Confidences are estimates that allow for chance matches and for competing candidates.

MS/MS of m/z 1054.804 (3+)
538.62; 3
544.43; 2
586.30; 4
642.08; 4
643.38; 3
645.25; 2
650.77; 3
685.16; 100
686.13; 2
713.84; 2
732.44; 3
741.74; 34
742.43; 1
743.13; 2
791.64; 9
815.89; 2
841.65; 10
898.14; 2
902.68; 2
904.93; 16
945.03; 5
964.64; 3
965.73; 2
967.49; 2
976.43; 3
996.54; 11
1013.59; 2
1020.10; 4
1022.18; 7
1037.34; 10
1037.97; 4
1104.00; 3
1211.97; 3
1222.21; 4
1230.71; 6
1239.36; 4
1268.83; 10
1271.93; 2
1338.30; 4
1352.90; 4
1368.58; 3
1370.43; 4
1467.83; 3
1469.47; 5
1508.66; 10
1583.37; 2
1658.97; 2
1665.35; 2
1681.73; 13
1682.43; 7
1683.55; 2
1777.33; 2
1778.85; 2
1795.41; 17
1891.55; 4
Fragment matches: none
Candidate sequences: unassigned
Neutral mass: 3161.390 Da

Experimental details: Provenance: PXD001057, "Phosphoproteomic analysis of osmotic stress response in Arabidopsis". The analysed material came from Arabidopsis thaliana. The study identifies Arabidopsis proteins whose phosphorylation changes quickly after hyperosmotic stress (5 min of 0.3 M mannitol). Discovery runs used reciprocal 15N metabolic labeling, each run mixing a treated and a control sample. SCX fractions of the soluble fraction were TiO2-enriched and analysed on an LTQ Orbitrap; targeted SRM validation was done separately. Seedlings grown in liquid culture 10 d with 14N or 15N nitrogen; mixed 1:1 (treated/control); soluble proteins methanol/chloroform precipitated, trypsin digested, SCX fractionated, TiO2 phosphopeptide enrichment, LC-MS/MS on LTQ Orbitrap. Sample details: strain: Columbia-0; genotype: wild type; time: 10 d growth, 5 min treatment; medium: modified Murashige and Skoog liquid medium with 1% sucrose; extract: soluble fraction, phosphopeptides enriched by TiO2; fraction: SCX fraction 4. For these measurements the instrument was LTQ Orbitrap. Fragments were measured at unit resolution, so match them within 0.5 m/z.